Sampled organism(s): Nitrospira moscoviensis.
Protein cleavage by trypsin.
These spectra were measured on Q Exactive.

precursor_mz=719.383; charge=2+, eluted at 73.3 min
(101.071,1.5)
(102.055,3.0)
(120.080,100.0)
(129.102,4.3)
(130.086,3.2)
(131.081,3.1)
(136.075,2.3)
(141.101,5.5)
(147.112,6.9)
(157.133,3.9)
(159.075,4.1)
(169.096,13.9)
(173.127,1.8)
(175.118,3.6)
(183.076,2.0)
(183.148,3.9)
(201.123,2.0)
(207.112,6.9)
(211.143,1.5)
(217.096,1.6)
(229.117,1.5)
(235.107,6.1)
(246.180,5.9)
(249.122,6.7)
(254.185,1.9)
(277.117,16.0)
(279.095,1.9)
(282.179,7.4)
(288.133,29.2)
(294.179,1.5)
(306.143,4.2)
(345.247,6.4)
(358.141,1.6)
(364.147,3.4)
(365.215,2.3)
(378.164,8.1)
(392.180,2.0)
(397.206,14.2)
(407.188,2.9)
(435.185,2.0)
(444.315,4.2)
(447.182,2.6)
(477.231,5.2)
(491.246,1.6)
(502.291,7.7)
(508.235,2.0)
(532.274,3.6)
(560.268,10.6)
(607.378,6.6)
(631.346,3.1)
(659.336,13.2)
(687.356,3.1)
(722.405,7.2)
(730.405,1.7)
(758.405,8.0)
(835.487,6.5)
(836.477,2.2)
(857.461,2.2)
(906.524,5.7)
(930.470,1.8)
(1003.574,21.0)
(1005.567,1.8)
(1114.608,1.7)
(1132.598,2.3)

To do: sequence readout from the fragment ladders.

Charge 2+ and m/z 719.383 put the neutral mass of the precursor at 1436.751 Da.

y series (read from the C-terminus; start 19.018, water plus a proton):
y1 147.112: +128.094 = K
y2 246.180: +99.068 = V
y3 345.247: +99.067 = V
y4 444.315: +99.068 = V
y5 607.378: +163.063 = Y
y6 722.405: +115.027 = D
y7 835.487: +113.082 = L/I
y8 906.524: +71.037 = A
y9 1003.574: +97.050 = P
Remainder from the last y ion to MH+: 434.18 = a stretch that the mass alone does not identify

b ions, from the N-terminus, starting at a proton (1.007):
b2 159.075: +158.068 = a gap consistent with A + S, or G + T
b3 306.143: +147.068 = F
b4 435.185: +129.042 = E

Combined: {158.068}FEPALDYVVVK. These steps give only the mass of each gap. Read L as L or I.

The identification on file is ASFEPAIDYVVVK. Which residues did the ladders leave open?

158.068 = AS (calculated 158.069)
The whole peptide comes to 1436.755 Da, against 1436.751 measured.

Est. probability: 99%
Annotation: y1 +K at 147.112, y2 +V at 246.180, y3 +V at 345.247, y4 +V at 444.315, y5 +Y at 607.378, y6 +D at 722.405, y7 +I at 835.487, y8 +A at 906.524, y9 +P at 1003.574, y9++ at 502.291, b2 +AS at 159.075, b3 +F at 306.143, b4 +E at 435.185, y1-H2O at 129.102, y1-NH3 at 130.086, y10-H2O at 1114.608, y11-H2O++ at 631.346, b3-H2O at 288.133, a2 at 131.081, a4 at 407.188, internal PA-CO at 141.101, internal PA at 169.096, internal ID-CO at 201.123, internal SF-CO at 207.112, internal SF-H2O at 217.096, internal ID at 229.117, internal SF at 235.107, internal FE-CO at 249.122, internal FE at 277.117, internal DY at 279.095, internal PAI at 282.179, internal SFE at 364.147, internal DYV at 378.164, internal IDY at 392.180, internal PAID at 397.206, internal DYVV at 477.231, internal IDYV at 491.246, internal PAIDY at 560.268, internal PAIDYV at 659.336, imm. E at 102.055, imm. F at 120.080, imm. Y at 136.075